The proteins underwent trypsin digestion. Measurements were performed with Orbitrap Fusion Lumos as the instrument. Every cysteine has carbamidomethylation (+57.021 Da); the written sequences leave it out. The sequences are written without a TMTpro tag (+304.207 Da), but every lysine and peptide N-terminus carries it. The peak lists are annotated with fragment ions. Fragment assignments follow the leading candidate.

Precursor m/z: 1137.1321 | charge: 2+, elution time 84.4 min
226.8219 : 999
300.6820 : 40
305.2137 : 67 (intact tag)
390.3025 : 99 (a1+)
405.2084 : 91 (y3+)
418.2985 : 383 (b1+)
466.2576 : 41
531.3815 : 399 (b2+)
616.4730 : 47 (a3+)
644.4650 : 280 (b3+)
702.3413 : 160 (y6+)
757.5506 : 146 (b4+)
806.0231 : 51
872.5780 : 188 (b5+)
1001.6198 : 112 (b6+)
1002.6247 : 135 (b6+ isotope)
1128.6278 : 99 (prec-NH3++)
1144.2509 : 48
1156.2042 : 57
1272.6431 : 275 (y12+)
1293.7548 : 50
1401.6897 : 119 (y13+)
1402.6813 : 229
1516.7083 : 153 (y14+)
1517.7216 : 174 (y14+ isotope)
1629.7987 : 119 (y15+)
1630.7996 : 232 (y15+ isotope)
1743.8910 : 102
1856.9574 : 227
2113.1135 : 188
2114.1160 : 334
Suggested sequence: ILILDEPTASLTPAETER [probable, 90%]
Elemental formula: C94[13C]7H170N22[15N]2O34
Precursor mass error: +0.4 ppm
Share of listed intensity explained: 58%
Backbone bonds with an ion: 8 of 17
Observed mass: 2272.250 Da
Order taken from the database: P7-T12, P13-E15, T16-R18